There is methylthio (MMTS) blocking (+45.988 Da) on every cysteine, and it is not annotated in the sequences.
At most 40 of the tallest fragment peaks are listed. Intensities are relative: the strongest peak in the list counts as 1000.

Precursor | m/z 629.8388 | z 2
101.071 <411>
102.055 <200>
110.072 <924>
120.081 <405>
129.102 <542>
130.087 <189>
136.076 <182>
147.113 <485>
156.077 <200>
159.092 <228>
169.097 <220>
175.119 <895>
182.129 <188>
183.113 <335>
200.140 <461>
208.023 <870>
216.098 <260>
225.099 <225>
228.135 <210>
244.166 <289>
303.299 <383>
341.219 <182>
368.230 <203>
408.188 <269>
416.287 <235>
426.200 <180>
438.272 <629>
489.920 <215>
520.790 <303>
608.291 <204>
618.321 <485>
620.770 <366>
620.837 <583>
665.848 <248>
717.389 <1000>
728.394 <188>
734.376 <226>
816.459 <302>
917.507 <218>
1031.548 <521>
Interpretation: QVNTVVSGALDR 99%
Modified residues: none | Molecular formula: C52H91N17O19 | Calculated mass: 1257.6677 Da | Error: -3.7 ppm | Matched intensity: 39% | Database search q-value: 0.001 | Protein: Nuclear factor related to kappa-B-binding protein (Nfrkb, Q6PIJ4) | Position in protein: 617-628 | Taxon: Mus musculus | Specificity: one end was not made by the enzyme
Assignments: 101.071 a_1, 175.119 y_1, 200.140 a_2, 216.098 internal SGA, 228.135 b_2, 426.200 b_4-NH3, 618.321 y_6, 620.837 parent-H2O²⁺, 717.389 y_7, 728.394 b_7, 816.459 y_8, 917.507 y_9, 1031.548 y_10

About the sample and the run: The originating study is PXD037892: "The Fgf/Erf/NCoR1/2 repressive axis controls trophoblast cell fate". Species sampled: Mus musculus. Recorded for this sample: strain: TSGFP trophoblast stem cell line; material: trophoblast stem cells; genotype: Tbl1x-3xFlag overexpression; treatment: PD0325901; dose: 3 µM; extract: anti-FLAG co-immunoprecipitation of nuclear extract, on-bead digest; method: Q Exactive HF. Digest: trypsin. Precursors were fragmented using HCD.